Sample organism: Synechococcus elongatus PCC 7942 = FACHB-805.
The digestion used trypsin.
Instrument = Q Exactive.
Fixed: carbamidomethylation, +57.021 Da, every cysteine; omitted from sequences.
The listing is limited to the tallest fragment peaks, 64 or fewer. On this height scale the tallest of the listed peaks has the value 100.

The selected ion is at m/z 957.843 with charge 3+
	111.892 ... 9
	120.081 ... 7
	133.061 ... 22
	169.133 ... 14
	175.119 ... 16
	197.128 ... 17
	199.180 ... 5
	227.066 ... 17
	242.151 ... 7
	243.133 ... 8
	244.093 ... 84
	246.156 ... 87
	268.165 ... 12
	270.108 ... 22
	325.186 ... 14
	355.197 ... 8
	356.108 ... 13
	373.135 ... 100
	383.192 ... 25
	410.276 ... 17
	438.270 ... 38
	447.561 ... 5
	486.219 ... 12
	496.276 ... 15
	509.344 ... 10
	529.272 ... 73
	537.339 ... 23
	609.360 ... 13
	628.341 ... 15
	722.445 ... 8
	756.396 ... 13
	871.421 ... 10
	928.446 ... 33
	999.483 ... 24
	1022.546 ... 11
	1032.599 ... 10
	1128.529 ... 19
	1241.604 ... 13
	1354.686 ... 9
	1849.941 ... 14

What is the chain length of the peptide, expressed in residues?
Its length is 28 residues.

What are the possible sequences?
DQEIPVAGLVPGDLILLEAGDQVPADAR [0.99]

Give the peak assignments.
169.133 -> int. PV-28, 175.119 -> y1, 197.128 -> int. PV, 227.066 -> b2-17, 242.151 -> int. AGL, 243.133 -> int. EI, 244.093 -> b2, 246.156 -> y2, 268.165 -> int. PVA, 270.108 -> int. PGD, 325.186 -> int. QVP, 356.108 -> b3-17, 373.135 -> b3, 383.192 -> int. PGDL, 438.270 -> int. PVAGL, 486.219 -> b4, 496.276 -> int. PGDLI, 529.272 -> y5, 537.339 -> int. PVAGLV, 609.360 -> int. PGDLIL, 628.341 -> y6, 756.396 -> y7, 871.421 -> y8, 928.446 -> y9, 999.483 -> y10, 1022.546 -> b10, 1128.529 -> y11, 1241.604 -> y12, 1354.686 -> y13

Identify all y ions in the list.
y1, y2, y5, y6, y7, y8, y9, y10, y11, y12 and y13.

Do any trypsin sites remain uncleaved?
Zero.